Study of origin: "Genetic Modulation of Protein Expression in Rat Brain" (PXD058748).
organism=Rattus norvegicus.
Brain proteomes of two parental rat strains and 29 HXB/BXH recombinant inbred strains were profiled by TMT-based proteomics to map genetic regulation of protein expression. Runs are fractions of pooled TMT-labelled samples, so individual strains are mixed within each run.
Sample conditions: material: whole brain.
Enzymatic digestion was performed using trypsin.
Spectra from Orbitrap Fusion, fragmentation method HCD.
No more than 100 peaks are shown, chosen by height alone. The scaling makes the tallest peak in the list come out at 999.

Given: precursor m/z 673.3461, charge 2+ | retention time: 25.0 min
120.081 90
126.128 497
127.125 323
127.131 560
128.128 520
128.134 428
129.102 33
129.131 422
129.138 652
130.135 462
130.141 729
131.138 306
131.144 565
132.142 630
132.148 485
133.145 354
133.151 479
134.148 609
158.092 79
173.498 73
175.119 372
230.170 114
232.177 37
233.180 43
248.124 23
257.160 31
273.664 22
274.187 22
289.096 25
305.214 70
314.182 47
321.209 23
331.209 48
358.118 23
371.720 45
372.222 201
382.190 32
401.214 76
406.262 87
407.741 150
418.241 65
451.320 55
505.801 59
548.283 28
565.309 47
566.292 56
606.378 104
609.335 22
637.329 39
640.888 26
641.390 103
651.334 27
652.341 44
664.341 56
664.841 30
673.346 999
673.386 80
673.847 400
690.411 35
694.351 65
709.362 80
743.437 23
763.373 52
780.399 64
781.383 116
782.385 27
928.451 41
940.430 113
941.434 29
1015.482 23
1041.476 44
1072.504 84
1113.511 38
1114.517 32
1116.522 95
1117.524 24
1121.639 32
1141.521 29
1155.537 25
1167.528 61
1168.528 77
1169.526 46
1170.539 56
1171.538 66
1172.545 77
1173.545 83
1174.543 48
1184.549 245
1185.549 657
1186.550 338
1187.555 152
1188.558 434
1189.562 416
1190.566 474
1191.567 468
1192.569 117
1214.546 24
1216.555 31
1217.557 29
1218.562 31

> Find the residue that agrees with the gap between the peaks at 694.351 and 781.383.
Peak-to-peak difference 87.032; matches serine (S), residue mass 87.032.

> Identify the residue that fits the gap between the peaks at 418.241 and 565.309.
A gap of 147.068 fits phenylalanine (F), residue mass 147.068.

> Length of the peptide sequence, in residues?
10 residues in total.

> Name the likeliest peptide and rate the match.
(+304.21)-TC(+57.02)AGSFSGVR - 0.99

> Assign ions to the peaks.
120.08 → F immonium
126.13 → tag reporter
127.13 → tag reporter
127.13 → tag reporter
128.13 → tag reporter
128.13 → tag reporter
129.13 → tag reporter
129.14 → tag reporter
130.14 → tag reporter
130.14 → tag reporter
131.14 → tag reporter
131.14 → tag reporter
132.14 → tag reporter
132.15 → tag reporter
133.15 → tag reporter
133.15 → tag reporter
134.15 → tag reporter
158.09 → y1-NH3
175.12 → y1
257.16 → y2-NH3
274.19 → y2
289.10 → internal C(+57.02)AG
305.21 → tag ion
314.18 → y3-NH3
331.21 → y3
382.19 → y8-NH3^2
401.21 → y4-NH3
406.26 → b1
418.24 → y4
548.28 → b2-H2O
565.31 → y5
566.29 → b2
609.34 → a3
637.33 → b3
652.34 → y6
664.34 → prec-H2O^2
664.84 → prec-H2O^2 13C
673.35 → prec^2
673.85 → prec^2 13C
694.35 → b4
709.36 → y7
763.37 → b5-H2O
780.40 → y8
781.38 → b5
782.39 → b5 13C
928.45 → b6
940.43 → y9
941.43 → y9 13C
1015.48 → b7
1072.50 → b8

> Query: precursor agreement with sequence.
theoretical_mz=673.3463; error=-0.3 ppm.

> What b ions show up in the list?
b1, b2, b3, b4, b5, b6, b7 and b8.

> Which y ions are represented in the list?
y1, y2, y3, y4, y5, y6, y7, y8 and y9.

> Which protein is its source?
Tubulin-specific chaperone cofactor E-like protein (Tbcel, Q5PQJ7), residues 120 to 129.